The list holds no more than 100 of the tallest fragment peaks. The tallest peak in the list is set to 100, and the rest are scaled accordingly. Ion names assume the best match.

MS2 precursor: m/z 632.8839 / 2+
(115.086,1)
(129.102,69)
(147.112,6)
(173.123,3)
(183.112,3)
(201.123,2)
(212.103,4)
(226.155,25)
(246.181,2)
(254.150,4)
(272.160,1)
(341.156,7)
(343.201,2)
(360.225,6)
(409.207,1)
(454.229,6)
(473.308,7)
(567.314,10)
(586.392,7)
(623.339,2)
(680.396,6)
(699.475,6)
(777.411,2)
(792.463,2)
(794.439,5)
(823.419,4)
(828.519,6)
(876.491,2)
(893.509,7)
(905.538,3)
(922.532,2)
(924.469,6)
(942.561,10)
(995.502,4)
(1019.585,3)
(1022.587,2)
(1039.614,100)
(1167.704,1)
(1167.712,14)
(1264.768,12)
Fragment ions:
y1 +K: 147.11
y2 +V: 246.18
y3 +N: 360.23
y4 +I: 473.31
y5 +L: 586.39
y6 +L: 699.48
y7 +E: 828.52
y8 +N: 942.56
y9 +P: 1039.61
y10 +K: 1167.71
b2 +PK: 226.16
b7: 792.46
b8 +I: 905.54
b9 +N: 1019.59
y1-H2O: 129.10
y3-NH3: 343.20
y9-NH3: 1022.59
prec: 1264.77
int(PN): 212.10
int(PNEL): 454.23
int(PNELL): 567.31
int(PNELLI): 680.40
Call: PKPNELLINVK
Chance of being right: 50%
Not ruled out: PKPNEILINVK 50%
These differ only by I and L, which have the same mass.
Measured neutral mass: 1263.753 Da

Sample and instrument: Enzyme used for proteolysis: trypsin.